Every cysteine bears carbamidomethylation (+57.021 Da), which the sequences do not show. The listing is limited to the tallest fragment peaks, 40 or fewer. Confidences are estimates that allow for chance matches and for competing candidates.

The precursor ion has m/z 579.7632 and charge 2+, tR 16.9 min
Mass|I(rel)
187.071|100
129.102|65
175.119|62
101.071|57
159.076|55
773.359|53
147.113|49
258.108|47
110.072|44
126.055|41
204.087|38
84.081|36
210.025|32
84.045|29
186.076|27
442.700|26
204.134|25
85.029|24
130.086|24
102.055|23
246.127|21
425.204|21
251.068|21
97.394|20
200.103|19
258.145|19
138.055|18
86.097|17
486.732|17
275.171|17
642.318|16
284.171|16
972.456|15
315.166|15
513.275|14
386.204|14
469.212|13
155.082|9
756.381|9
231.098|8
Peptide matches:
* DAAQMETQHK | 0.99
Chemical formula: C46H75N15O18S
Calculated mass: 1157.5135 Da
Bonds covered: 7 of 9
From protein: SH3 domain-containing protein (PLOB_00000538, A0ABN8MQS1)
Organism: Porites lobata
Precursor neutral mass: 1157.512 Da
Residues the ladder does not order: D1-A2, T7-Q8
Peak labels:
84.045	imm(E-18)
84.081	imm(K-17)
101.071	imm(Q)
102.055	imm(E)
110.072	imm(H)
129.102	y1-18
130.086	y1-17
147.113	y1
159.076	a2
187.071	b2
200.103	internal AQ
231.098	internal ET
258.108	b3
284.171	y2
442.700	y7-17^2
486.732	y8^2
513.275	y4
642.318	y5
773.359	y6
972.456	y8

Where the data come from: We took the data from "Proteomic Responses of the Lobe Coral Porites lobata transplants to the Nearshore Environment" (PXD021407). The biological material was derived from Porites lobata. Sample details: material: coral fragment; extract: host S9 post-mitochondrial protein fraction, tryptic digest. enzyme=trypsin. Instrument: Q Exactive (fragmentation by HCD).